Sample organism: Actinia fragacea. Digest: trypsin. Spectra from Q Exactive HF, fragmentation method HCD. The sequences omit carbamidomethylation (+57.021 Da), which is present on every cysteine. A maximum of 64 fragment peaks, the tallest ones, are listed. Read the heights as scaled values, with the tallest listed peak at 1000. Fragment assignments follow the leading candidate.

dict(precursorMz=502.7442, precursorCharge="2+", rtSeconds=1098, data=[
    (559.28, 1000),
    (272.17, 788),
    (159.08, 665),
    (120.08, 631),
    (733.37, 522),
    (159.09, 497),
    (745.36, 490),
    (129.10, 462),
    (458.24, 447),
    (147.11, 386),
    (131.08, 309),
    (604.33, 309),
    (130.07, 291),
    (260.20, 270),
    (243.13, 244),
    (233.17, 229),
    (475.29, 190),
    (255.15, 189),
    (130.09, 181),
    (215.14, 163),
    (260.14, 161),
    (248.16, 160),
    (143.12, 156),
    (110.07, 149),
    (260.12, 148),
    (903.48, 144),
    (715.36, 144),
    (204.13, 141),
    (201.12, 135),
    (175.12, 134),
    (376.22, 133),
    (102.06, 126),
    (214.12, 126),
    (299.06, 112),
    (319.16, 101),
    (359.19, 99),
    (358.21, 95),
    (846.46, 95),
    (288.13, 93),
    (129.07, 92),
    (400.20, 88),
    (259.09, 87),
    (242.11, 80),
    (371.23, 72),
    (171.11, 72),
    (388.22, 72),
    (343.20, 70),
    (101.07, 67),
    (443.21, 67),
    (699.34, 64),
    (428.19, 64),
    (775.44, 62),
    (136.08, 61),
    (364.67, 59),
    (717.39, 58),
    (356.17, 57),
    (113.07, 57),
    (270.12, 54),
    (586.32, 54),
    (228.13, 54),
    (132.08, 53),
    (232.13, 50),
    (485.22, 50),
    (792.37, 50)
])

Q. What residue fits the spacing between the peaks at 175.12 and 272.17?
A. With a residue mass of 97.05, proline (P) matches the gap of 97.05.

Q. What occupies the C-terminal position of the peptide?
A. R (arginine).

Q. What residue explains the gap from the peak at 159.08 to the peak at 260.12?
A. It works out to 101.04, which fits threonine (T) (residue mass 101.05).

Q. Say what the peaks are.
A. 175.12: y1, 272.17: y2, 458.24: y4, 559.28: y5, 745.36: y6, 159.08: b2, 260.12: b3, 255.15: y2-NH3, 364.67: y6-NH3++, 443.21: y8-H2O++, 242.11: b3-H2O, 428.19: b4-H2O, 131.08: a2, 232.13: a3, 260.14: internal TW-CO, 270.12: internal TW-H2O, 288.13: internal TW, 102.06: immonium E, 159.09: immonium W

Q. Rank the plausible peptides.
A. TGTWTGEPR (confidence 99%)

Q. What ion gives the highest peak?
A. The m/z 559.28 peak is y5, meaning the last 5 residues (TGEPR), charge 1+.

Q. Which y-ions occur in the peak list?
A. y1, y2, y4, y5 and y6.

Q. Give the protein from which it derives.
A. Sushi, von Willebrand factor type A, EGF and pentraxin domain-containing protein 1-like (LOC116298780, A0A6P8ID34, Actinia tenebrosa), residues 535 to 543 (not unique: other genes encoding it, 1).